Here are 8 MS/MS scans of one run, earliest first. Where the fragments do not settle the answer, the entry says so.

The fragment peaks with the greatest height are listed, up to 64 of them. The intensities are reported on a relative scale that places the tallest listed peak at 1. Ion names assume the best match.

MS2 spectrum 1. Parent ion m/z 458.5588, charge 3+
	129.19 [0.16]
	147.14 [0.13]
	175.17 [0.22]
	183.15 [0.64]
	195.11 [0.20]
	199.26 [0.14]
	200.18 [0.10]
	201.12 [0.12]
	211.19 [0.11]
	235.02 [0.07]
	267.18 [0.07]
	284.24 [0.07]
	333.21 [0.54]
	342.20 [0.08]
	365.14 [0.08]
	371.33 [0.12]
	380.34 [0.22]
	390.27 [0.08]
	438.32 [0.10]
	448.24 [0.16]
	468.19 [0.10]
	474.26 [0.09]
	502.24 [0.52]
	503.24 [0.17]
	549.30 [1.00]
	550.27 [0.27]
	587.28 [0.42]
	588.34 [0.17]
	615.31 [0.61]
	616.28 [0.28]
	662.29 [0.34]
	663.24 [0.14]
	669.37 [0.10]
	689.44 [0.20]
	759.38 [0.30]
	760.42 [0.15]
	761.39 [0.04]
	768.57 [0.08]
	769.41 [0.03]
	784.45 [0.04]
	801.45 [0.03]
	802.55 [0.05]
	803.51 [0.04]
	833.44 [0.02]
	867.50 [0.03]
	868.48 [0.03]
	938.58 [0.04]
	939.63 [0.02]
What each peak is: [(175.17, "y(1)"), (195.11, "b(2)"), (333.21, "y(3)"), (342.20, "b(3)"), (371.33, "y(7)-H2O++"), (380.34, "y(7)++"), (448.24, "y(4)"), (502.24, "b(5)"), (503.24, "b(5) 13C"), (549.30, "y(5)"), (550.27, "y(5) 13C"), (615.31, "b(6)"), (616.28, "b(6) 13C"), (662.29, "y(6)"), (663.24, "y(6) 13C"), (759.38, "y(7)"), (760.42, "y(7) 13C")]
Assignment: HGFCGIPITDTGR (fairly confident)

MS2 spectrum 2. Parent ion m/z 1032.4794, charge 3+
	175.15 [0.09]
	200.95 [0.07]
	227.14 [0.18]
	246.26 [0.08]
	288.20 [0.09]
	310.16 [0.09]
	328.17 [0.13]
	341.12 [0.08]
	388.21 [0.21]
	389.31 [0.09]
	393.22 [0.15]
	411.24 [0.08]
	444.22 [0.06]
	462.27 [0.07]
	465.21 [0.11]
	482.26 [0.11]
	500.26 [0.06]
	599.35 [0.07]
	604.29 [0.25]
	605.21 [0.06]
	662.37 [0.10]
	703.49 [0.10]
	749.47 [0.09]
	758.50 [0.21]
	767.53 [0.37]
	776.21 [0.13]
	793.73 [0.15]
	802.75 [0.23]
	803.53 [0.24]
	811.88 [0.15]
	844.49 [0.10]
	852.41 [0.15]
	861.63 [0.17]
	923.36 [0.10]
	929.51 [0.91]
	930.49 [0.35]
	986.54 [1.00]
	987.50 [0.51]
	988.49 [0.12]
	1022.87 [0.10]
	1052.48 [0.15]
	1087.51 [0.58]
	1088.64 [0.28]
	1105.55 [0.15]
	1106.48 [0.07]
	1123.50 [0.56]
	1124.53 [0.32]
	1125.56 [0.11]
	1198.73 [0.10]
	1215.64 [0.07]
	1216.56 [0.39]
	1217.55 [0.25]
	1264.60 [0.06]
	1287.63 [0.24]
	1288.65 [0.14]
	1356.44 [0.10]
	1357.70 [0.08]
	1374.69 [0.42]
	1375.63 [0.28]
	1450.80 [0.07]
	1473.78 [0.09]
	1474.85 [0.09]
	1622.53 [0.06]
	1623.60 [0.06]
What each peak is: [(175.15, "y(1)"), (200.95, "b(2)"), (246.26, "y(2)"), (288.20, "b(3)"), (341.12, "b(4)-H2O"), (388.21, "y(4)"), (444.22, "b(5)-H2O"), (462.27, "b(5)"), (465.21, "y(9)++"), (604.29, "y(6)"), (605.21, "y(6) 13C"), (703.49, "y(7)"), (767.53, "b(16)-H2O++"), (776.21, "b(16)++"), (811.88, "b(17)++"), (852.41, "b(9)"), (861.63, "b(18)++"), (929.51, "y(9)"), (930.49, "y(9) 13C"), (986.54, "y(10)"), (987.50, "y(10) 13C"), (1022.87, "y(21)++"), (1052.48, "b(11)"), (1087.51, "y(11)"), (1088.64, "y(11) 13C"), (1105.55, "b(12)-H2O"), (1106.48, "b(12)-H2O 13C"), (1123.50, "b(12)"), (1124.53, "b(12) 13C"), (1216.56, "y(12)"), (1217.55, "y(12) 13C"), (1287.63, "y(13)"), (1288.65, "y(13) 13C"), (1357.70, "y(14)-NH3"), (1374.69, "y(14)"), (1375.63, "y(14) 13C"), (1450.80, "b(15)"), (1473.78, "y(15)"), (1474.85, "y(31)-H2O++")]
Assignment: EASACPGHVEAAPETTAVSAETGPEVTDAAAR (fairly confident)

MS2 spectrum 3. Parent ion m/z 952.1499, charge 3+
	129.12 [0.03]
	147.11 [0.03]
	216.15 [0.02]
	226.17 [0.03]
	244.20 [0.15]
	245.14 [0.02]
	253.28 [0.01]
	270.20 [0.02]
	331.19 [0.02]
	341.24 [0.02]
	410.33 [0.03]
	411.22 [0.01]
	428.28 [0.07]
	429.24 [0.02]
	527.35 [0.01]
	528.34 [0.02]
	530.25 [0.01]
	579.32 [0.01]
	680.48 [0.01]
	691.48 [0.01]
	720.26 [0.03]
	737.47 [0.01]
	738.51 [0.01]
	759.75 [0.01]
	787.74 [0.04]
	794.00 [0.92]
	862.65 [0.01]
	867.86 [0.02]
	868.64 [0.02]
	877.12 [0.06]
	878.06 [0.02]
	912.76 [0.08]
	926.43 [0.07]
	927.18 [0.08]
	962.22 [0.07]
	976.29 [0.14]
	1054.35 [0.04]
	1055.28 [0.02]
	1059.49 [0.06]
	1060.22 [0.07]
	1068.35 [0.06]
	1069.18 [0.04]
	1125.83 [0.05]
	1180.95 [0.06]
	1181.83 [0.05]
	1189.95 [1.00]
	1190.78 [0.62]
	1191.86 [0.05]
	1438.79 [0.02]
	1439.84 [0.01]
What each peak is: [(129.12, "y(1)-H2O"), (147.11, "y(1)"), (1059.49, "y(22)++"), (1189.95, "y(24)++"), (1438.79, "y(15)"), (1439.84, "y(15) 13C")]
Assignment: NTSSSMEPTAPLVTPPPKGGGDMAVVVSK (tentative)

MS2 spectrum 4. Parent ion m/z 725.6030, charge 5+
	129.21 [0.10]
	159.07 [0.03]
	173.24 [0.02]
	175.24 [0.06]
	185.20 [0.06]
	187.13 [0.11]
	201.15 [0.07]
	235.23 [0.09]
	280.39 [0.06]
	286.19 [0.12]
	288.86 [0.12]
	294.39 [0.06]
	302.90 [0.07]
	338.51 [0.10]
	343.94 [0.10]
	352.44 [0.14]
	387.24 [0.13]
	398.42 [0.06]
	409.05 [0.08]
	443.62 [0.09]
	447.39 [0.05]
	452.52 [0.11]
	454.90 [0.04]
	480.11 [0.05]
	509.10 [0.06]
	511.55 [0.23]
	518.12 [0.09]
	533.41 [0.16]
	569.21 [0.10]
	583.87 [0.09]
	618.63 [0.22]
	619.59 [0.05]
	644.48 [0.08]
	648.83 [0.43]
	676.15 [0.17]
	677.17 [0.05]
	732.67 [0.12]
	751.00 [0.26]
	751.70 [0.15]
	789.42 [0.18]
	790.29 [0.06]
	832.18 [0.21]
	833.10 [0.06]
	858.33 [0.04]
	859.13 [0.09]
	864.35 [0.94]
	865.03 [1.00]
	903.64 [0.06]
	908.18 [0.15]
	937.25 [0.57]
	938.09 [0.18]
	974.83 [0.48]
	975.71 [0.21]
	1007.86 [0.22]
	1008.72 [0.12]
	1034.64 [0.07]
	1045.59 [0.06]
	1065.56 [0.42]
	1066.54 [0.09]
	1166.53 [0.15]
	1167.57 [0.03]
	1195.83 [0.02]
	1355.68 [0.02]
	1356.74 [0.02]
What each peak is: [(129.21, "b(2)++"), (175.24, "y(1)"), (302.90, "b(5)++"), (352.44, "b(6)++"), (398.42, "y(6)++"), (409.05, "b(7)++"), (452.52, "b(8)++"), (454.90, "y(7)++"), (511.55, "y(8)++"), (518.12, "b(9)++"), (569.21, "y(4)"), (618.63, "y(10)++"), (676.15, "y(11)++"), (732.67, "y(12)++"), (751.00, "y(19)+++"), (789.42, "y(20)+++ or y(13)++"), (864.35, "y(22)+++"), (903.64, "b(8)"), (908.18, "y(23)+++ or y(7)"), (937.25, "y(24)+++ or b(16)++"), (1007.86, "y(26)+++"), (1034.64, "b(9)"), (1356.74, "b(12)-H2O")]
Assignment: KKPHIVISMPQDFRPVSSIIDVDILPETHRR (confident)
Intensity explained: 42%

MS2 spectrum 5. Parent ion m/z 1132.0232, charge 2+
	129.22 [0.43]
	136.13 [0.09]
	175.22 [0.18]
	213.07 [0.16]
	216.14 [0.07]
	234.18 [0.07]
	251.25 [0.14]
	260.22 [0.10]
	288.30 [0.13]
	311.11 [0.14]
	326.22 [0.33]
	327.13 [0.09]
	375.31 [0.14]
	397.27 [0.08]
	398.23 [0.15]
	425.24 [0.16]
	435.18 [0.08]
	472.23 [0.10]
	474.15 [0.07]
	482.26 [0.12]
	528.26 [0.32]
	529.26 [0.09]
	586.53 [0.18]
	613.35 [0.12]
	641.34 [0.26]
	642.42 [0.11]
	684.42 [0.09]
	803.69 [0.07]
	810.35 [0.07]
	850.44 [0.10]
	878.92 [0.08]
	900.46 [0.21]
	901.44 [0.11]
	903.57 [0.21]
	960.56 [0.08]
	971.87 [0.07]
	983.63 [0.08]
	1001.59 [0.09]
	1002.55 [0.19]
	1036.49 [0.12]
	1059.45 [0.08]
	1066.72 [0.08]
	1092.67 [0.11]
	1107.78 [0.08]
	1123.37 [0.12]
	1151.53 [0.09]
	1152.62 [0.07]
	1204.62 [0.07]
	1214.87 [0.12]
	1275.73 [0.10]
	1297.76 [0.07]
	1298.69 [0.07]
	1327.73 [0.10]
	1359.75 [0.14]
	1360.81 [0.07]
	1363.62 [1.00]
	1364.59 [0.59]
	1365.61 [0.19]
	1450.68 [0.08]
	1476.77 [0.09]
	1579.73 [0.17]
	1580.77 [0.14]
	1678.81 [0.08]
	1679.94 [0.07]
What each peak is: [(175.22, "y(1)"), (260.22, "b(2)"), (288.30, "y(2)"), (375.31, "y(3)"), (472.23, "b(4)"), (684.42, "b(6)"), (850.44, "y(8)"), (900.46, "b(8)"), (901.44, "b(8) 13C"), (1002.55, "y(19)++"), (1036.49, "y(10)"), (1066.72, "y(20)++"), (1123.37, "prec-H2O++"), (1151.53, "y(11)"), (1152.62, "y(11) 13C"), (1298.69, "b(12)"), (1363.62, "y(13)"), (1364.59, "y(13) 13C"), (1476.77, "y(14)"), (1579.73, "y(15)"), (1580.77, "y(15) 13C"), (1678.81, "y(16)"), (1679.94, "y(16) 13C")]
Assignment: MKPDIVCIPDDADMGTADSLR (fairly confident)

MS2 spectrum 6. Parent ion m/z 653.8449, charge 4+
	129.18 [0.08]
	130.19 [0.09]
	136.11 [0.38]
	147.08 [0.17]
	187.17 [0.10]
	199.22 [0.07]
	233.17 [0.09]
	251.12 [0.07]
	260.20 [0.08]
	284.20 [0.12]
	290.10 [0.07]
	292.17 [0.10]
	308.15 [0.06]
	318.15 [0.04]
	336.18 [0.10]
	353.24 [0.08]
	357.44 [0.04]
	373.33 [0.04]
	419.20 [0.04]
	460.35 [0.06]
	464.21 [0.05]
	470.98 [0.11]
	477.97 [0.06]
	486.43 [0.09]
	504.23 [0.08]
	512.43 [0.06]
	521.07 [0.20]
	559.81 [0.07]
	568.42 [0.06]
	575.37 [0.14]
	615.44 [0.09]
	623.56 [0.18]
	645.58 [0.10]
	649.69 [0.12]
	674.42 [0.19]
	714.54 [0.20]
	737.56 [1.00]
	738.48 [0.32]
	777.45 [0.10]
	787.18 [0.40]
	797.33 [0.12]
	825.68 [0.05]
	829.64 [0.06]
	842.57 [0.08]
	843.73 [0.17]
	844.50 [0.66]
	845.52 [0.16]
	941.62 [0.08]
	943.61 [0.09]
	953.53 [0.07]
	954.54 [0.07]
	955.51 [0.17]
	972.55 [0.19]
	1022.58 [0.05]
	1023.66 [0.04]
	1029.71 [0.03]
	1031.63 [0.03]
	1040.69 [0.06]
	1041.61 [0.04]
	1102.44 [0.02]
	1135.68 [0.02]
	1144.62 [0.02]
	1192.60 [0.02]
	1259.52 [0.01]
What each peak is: [(129.18, "y(1)-H2O"), (130.19, "y(1)-NH3"), (147.08, "y(1)"), (187.17, "a(2) or y(3)++"), (260.20, "y(2)"), (308.15, "y(5)++"), (373.33, "y(3)"), (486.43, "y(4)"), (521.07, "y(9)++"), (615.44, "y(5)"), (623.56, "b(11)++"), (649.69, "prec-H2O++++"), (714.54, "y(6)"), (737.56, "b(13)++"), (777.45, "b(7)"), (787.18, "b(14)++"), (825.68, "y(7)-NH3"), (842.57, "y(7)"), (943.61, "y(8)"), (1022.58, "y(9)-H2O"), (1029.71, "b(9)"), (1040.69, "y(9)"), (1041.61, "y(9) 13C"), (1144.62, "b(10)")]
Assignment: LTGRDFSHDDTLDVPTQVELLIK (confident)
Intensity explained: 44%

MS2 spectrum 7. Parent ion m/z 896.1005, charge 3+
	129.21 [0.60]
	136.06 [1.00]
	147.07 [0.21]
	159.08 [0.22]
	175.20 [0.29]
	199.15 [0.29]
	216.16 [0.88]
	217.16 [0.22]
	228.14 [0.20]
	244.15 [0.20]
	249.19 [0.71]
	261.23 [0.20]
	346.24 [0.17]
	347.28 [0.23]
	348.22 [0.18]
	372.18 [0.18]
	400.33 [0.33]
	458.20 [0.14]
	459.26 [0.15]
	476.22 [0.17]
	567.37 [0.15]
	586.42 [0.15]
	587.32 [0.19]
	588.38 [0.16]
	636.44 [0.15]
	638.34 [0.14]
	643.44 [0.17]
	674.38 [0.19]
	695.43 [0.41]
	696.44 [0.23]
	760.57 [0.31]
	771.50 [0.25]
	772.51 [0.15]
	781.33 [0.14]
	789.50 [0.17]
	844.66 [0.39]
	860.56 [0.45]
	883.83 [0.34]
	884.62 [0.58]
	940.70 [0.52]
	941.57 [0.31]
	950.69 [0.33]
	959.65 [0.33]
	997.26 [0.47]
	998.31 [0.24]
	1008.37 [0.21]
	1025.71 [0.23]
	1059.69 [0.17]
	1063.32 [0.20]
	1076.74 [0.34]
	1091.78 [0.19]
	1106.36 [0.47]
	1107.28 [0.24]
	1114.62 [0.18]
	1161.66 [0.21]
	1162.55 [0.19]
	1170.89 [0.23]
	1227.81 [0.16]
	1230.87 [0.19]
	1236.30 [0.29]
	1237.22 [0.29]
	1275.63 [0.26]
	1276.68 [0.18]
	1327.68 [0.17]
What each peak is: [(136.06, "imm Y"), (175.20, "y(1)"), (199.15, "b(2)-NH3"), (216.16, "b(2)"), (347.28, "b(3)"), (400.33, "y(3)"), (458.20, "b(4)-H2O"), (459.26, "b(4)-NH3"), (476.22, "b(4)"), (588.38, "y(5)"), (638.34, "y(12)++"), (860.56, "y(8)"), (883.83, "y(17)++"), (940.70, "y(18)++"), (959.65, "y(9)"), (997.26, "y(19)++"), (1106.36, "y(21)++"), (1161.66, "y(11)"), (1162.55, "y(11) 13C"), (1170.89, "y(22)++"), (1236.30, "y(23)++"), (1275.63, "y(12)"), (1276.68, "y(12) 13C")]
Assignment: SQMESMLISGYALNCVVGSQGMPKR (fairly confident)

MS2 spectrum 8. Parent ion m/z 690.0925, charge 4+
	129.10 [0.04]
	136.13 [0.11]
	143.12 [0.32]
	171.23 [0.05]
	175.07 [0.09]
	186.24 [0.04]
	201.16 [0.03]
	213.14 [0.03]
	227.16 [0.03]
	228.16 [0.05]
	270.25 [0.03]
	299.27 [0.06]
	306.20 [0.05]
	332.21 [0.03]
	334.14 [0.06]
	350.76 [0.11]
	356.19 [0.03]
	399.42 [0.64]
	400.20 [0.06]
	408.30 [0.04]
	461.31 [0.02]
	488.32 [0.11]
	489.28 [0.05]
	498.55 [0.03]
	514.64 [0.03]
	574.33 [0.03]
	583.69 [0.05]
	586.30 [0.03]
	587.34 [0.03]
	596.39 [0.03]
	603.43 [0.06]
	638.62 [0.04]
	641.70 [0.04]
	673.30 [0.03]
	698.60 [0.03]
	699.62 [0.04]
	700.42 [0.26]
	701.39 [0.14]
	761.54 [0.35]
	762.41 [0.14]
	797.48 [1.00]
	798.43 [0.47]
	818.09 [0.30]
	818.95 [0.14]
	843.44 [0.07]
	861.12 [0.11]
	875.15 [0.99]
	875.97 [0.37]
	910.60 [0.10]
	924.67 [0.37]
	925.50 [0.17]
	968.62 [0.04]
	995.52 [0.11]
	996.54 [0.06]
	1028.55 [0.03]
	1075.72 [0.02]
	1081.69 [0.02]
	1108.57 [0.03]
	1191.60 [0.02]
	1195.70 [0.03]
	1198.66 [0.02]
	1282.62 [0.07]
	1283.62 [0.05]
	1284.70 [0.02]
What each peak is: [(175.07, "y(1)"), (306.20, "a(2)"), (334.14, "b(2)"), (350.76, "y(6)++"), (399.42, "y(7)++"), (488.32, "y(4)"), (489.28, "y(4) 13C"), (586.30, "y(5)-NH3"), (603.43, "y(5)"), (700.42, "y(6)"), (701.39, "y(6) 13C"), (761.54, "b(12)++"), (797.48, "y(7)"), (798.43, "y(7) 13C"), (818.09, "b(13)++"), (875.15, "b(14)++"), (910.60, "y(8)"), (924.67, "b(15)++")]
Assignment: FWEGDFHRDMEALNVLPPDVLTR (confident)
Intensity explained: 64%

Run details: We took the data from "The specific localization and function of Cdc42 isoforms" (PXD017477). Sample: Homo sapiens. GFP-Trap pull-down from transfected HEK cell lysates, on-bead trypsin/LysC digestion, C18 StageTip desalting; nanoLC C18 50 cm, 100 min gradient, Orbitrap Fusion with HCD and ion-trap MS/MS; Sequest HT/Proteome Discoverer search results (.msf). The peptides result from digestion with trypsin. Which instrument and fragmentation? Orbitrap Fusion and HCD. Fragments were measured at unit resolution, so match them within 0.5 m/z.